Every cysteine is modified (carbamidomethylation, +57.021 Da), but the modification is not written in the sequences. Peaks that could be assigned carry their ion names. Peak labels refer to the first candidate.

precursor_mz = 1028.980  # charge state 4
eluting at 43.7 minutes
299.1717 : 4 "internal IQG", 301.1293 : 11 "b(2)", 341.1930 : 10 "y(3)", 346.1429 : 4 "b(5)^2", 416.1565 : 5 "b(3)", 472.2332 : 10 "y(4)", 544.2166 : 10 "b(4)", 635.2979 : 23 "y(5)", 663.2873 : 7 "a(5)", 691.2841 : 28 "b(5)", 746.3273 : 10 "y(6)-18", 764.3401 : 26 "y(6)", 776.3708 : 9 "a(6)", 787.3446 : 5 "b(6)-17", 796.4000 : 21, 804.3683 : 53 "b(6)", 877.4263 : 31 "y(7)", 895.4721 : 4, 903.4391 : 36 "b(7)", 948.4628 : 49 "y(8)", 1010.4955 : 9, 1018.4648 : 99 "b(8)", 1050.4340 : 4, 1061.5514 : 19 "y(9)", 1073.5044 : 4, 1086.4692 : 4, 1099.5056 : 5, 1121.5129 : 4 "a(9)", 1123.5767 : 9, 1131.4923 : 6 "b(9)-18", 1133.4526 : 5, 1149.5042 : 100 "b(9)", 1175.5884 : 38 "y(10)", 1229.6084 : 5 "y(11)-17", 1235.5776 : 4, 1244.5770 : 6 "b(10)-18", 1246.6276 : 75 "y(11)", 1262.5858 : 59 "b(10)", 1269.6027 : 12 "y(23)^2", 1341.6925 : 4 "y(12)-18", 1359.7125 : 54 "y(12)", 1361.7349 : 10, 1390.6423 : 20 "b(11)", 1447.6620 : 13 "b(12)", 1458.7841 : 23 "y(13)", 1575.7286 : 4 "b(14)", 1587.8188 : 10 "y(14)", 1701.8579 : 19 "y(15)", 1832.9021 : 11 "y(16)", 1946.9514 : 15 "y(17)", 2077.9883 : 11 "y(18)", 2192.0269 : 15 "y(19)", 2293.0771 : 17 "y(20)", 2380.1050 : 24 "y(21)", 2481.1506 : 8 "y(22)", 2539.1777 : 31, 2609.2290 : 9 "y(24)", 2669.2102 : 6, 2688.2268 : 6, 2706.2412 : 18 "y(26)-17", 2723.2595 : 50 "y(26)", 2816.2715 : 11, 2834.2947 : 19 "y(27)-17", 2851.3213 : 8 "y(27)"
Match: YHDQFIVDMIQGGAGTSTNMNMNEVIANLALEYMGHK (0.99)
Modifications: none | Formula: C177H274N48O57S4 | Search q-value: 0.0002 | Observed mass: 4111.891 Da | Stretches of unproven order: Y1-H2, G35-K37

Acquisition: For digestion, trypsin was used.